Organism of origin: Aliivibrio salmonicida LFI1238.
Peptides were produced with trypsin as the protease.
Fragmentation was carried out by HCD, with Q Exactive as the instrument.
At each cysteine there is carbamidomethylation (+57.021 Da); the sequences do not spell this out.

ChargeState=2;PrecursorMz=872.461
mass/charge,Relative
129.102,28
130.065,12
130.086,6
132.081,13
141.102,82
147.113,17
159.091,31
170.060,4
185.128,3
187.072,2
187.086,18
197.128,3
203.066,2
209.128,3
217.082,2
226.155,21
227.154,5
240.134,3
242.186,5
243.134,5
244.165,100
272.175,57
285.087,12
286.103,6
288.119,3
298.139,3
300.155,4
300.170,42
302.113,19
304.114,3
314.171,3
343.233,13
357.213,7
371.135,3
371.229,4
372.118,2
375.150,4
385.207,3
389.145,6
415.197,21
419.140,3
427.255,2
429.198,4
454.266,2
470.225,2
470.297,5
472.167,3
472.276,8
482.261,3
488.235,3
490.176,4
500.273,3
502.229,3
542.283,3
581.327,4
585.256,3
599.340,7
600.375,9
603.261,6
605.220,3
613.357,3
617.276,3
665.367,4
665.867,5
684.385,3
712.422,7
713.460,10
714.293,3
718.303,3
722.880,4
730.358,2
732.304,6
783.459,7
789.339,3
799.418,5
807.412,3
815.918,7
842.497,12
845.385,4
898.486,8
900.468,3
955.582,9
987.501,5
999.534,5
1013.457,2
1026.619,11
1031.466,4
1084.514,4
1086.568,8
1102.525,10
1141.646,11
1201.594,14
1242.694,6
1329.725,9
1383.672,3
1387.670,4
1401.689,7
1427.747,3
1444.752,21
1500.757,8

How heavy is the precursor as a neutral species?
M = (m/z − 1.00728) × 2 = 1742.907 Da.

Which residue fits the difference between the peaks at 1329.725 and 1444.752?
Taking the difference yields 115.027, in agreement with aspartate (D), residue mass 115.027.

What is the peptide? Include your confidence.
1. IWDSTDALELKEVPK - very strong

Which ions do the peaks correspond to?
y1-H2O+ at 129.102, y1-NH3+ at 130.086, y1+ at 147.113, W immonium at 159.091, int AL at 185.128, int DA at 187.072, int VP at 197.128, int DS at 203.066, int TD at 217.082, y2-H2O+ at 226.155, int LK at 242.186, int LE at 243.134, y2+ at 244.165, a2+ at 272.175, int DST-H2O at 286.103, int TDA at 288.119, int DAL at 300.155, b2+ at 300.170, int WD at 302.113, int DST at 304.114, int ALE at 314.171, y3+ at 343.233, int KEV at 357.213, int WDS-H2O at 371.135, int ELK at 371.229, int STDA at 375.150, int WDS at 389.145, b3+ at 415.197, int DSTD at 419.140, int ALEL at 427.255, int DALE at 429.198, y4-H2O+ at 454.266, int LKEV at 470.297, y4+ at 472.276, int ELKE at 500.273, b4+ at 502.229, y5+ at 600.375, y12++ at 665.367, y12++ M+1 at 665.867, y6+ at 713.460, b6+ at 718.303, y13++ at 722.880, b7+ at 789.339, y14-NH3++ at 807.412, y14++ at 815.918, y7+ at 842.497, y8+ at 955.582, b9-H2O+ at 1013.457, y9+ at 1026.619, b9+ at 1031.466, y10+ at 1141.646, y11+ at 1242.694, y12+ at 1329.725, b12-H2O+ at 1383.672, b12+ at 1401.689, y13+ at 1444.752, b13+ at 1500.757

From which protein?
Dihydrolipoyl dehydrogenase (lpdA, B6ELF5), residues 162 to 176.